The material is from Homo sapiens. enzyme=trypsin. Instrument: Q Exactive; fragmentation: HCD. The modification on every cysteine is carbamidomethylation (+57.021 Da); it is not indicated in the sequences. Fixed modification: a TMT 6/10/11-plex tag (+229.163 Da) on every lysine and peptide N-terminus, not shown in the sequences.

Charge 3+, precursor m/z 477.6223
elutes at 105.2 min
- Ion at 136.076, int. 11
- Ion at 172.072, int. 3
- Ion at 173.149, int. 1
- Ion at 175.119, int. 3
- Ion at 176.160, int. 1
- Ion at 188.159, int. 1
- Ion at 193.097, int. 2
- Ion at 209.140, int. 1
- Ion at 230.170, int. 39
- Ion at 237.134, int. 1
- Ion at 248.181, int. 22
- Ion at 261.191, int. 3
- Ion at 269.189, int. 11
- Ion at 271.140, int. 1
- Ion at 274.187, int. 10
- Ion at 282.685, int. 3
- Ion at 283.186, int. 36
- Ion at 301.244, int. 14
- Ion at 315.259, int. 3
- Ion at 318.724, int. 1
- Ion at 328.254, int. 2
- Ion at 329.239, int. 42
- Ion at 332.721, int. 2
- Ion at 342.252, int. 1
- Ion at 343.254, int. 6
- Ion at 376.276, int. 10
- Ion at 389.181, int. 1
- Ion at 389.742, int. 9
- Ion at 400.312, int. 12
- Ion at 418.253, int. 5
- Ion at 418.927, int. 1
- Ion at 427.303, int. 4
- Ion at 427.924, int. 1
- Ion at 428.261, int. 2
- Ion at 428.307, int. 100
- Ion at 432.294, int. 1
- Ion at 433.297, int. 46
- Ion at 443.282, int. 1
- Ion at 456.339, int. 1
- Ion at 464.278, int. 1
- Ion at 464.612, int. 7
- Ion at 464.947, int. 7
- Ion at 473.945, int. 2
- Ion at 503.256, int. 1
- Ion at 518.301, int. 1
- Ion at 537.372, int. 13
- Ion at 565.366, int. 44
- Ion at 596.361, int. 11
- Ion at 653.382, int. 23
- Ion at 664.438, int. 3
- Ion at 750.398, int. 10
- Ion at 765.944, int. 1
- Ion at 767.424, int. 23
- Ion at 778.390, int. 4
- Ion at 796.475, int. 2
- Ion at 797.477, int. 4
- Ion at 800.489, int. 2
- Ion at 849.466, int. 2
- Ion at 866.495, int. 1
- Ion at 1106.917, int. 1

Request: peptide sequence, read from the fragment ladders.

The precursor appears at m/z 477.6223 with charge 3+; its neutral mass is 1429.845 Da.

y ions: C-terminus first, starting mass water plus a proton (19.018):
y1 376.276: +357.258 = K(+229.16)
y2 433.297: +57.021 = G
y3 596.361: +163.064 = Y
y4 653.382: +57.021 = G
y5 767.424: +114.042 = N
y6 866.495: +99.071 = V
Last y ion to whole peptide (MH+): 564.36 = a stretch of undetermined residues

Reading the b ions from the N-terminus, with a proton (1.007) as the start:
b1 329.239: +328.232 = V with the terminal +229.16
b2 428.307: +99.068 = V
b3 565.366: +137.059 = H
b4 664.438: +99.072 = V

Match: VVHVNGYGK, calculated mass 1429.845 Da.

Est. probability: 99%
What each peak is:
136.08  Imm-Y
172.07  internal NG
209.14  internal VH-28
230.17  tag ion
237.13  internal VH
271.14  internal VNG
283.19  b3^2
301.24  a1
329.24  b1
332.72  b4^2
376.28  y1
389.74  b5^2
400.31  a2
418.25  b6^2
428.31  b2
433.30  y2
537.37  a3
565.37  b3
596.36  y3
653.38  y4
664.44  b4
750.40  y5-17
767.42  y5
849.47  y6-17
866.50  y6